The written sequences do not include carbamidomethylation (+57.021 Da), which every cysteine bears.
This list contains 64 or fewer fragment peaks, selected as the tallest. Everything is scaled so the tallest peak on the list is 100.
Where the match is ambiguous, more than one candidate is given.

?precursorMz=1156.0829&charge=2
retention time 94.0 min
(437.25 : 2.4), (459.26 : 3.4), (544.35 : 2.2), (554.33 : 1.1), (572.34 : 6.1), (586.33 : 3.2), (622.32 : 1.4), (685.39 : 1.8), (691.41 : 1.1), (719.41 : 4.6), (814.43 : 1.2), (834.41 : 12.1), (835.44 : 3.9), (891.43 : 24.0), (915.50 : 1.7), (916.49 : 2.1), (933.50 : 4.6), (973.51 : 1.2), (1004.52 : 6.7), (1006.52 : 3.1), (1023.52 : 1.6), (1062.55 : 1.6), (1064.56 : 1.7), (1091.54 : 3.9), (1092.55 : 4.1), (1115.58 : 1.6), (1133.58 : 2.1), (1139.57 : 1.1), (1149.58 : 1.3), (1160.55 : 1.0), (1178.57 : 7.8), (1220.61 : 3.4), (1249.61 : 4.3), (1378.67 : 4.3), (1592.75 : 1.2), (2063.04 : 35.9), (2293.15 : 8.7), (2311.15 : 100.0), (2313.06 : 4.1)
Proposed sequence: TFPLIFDVEASSLGPDANVYR
Probability correct: 0.99
Competing matches: none close
PTMs: none; Calculated mass: 2310.1532 Da; Precursor error: -0.9 ppm; Explained intensity: 89%; Bond coverage: 13 of 20; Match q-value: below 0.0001; Order not fixed by the main ion series: T1-F2, P3-L4, D7-V8, P15-D16, A17-N18, V19-R21
Fragment annotation:
* 437.25 = y3
* 459.26 = b4
* 544.35 = a5
* 554.33 = b5-H2O
* 572.34 = b5
* 586.33 = int PLIFD
* 622.32 = y5
* 685.39 = int PLIFDV
* 691.41 = a6
* 719.41 = b6
* 834.41 = y7
* 891.43 = y8
* 915.50 = b8-H2O
* 933.50 = b8
* 1004.52 = y9
* 1062.55 = b9
* 1091.54 = y10
* 1092.55 = y10 iso1
* 1115.58 = b10-H2O
* 1133.58 = b10
* 1160.55 = y11-H2O
* 1178.57 = y11
* 1220.61 = b11
* 1249.61 = y12
* 1378.67 = y13
* 1592.75 = y15
* 2063.04 = y19
* 2311.15 = prec

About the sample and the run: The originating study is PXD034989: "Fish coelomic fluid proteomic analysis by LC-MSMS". Digestion enzyme: trypsin. Spectra from timsTOF Pro.